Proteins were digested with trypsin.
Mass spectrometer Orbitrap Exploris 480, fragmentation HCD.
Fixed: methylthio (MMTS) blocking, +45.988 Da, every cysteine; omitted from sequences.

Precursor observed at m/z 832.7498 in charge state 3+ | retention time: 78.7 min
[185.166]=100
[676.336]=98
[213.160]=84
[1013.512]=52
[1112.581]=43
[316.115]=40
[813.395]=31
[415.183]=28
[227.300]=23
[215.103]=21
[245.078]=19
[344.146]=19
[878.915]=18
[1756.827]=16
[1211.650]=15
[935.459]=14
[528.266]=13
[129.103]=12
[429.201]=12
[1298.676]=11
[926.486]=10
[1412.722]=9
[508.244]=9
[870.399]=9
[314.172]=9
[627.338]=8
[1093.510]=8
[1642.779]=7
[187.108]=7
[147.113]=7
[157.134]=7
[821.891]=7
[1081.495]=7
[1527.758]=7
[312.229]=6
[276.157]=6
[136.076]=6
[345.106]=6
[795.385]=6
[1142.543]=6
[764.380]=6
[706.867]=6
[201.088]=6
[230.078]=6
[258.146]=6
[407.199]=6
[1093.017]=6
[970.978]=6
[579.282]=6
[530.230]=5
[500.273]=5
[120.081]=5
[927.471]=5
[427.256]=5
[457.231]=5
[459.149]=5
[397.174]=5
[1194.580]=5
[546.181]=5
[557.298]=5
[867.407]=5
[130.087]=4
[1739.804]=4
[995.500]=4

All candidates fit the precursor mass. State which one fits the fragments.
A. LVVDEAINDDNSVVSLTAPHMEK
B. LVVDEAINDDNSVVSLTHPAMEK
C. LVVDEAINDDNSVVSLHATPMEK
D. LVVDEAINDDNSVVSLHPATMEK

Option D. Count the b and y ions that match: 25 for A, 25 for B, 26 for C and 28 for D.

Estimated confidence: 0.99
Peak labels: 129.103 (y1-H2O), 130.087 (y1-NH3), 147.113 (y1), 185.166 (a2), 187.108 (int(SV)), 201.088 (int(EA)), 213.160 (b2), 215.103 (int(VD)), 230.078 (int(ND)), 245.078 (int(DE)), 258.146 (y2-H2O), 276.157 (y2), 312.229 (b3), 314.172 (int(VVD)), 316.115 (int(DEA)), 344.146 (int(VDE)), 345.106 (int(NDD)), 407.199 (y3), 415.183 (int(VDEA)), 427.256 (b4), 429.201 (int(DEAI)), 459.149 (int(NDDN)), 508.244 (y4), 530.230 (int(PATME)), 579.282 (y5), 627.338 (b6), 676.336 (y6), 706.867 (y13(2+)), 764.380 (y14(2+)), 795.385 (y7-H2O), 813.395 (y7), 821.891 (y15(2+)), 870.399 (y16-NH3(2+)), 878.915 (y16(2+)), 926.486 (y8), 935.459 (y17(2+)), 970.978 (y18(2+)), 995.500 (y9-H2O), 1013.512 (y9), 1093.017 (y20(2+)), 1093.510 (y20(2+)+i), 1112.581 (y10), 1142.543 (y21(2+)), 1211.650 (y11), 1298.676 (y12), 1412.722 (y13), 1527.758 (y14), 1642.779 (y15), 1739.804 (y16-NH3), 1756.827 (y16)